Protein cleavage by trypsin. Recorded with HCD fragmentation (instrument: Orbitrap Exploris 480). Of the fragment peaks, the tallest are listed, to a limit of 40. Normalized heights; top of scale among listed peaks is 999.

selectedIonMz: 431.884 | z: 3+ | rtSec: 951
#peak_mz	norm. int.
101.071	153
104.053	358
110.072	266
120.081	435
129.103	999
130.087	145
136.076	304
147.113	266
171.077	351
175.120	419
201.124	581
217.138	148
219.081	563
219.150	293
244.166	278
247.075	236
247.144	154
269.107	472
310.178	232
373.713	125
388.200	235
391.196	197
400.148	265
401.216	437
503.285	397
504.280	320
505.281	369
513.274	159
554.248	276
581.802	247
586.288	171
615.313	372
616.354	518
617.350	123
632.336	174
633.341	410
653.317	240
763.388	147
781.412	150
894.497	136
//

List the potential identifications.
- MHMLKVDEYK [0.99]

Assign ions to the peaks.
147.113,y1
310.178,y2
554.248,y4
653.317,y5
781.412,y6
894.497,y7
513.274,y8 2+
581.802,y9 2+
269.107,b2
400.148,b3
129.103,y1-H2O
130.087,y1-NH3
104.053,imm(M)
110.072,imm(H)
136.076,imm(Y)

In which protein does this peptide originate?
RsbT co-antagonist protein RsbRD N-terminal domain-containing protein (DVU_1291, Q72CJ2, Nitratidesulfovibrio vulgaris), residues 100 to 109.

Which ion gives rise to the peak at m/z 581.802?
The peak at m/z 581.802 belongs to y9 2+, i.e. the last 9 residues (HMLKVDEYK), charge 2+.

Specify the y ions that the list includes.
y1, y2, y4, y5, y6, y7, y8 and y9.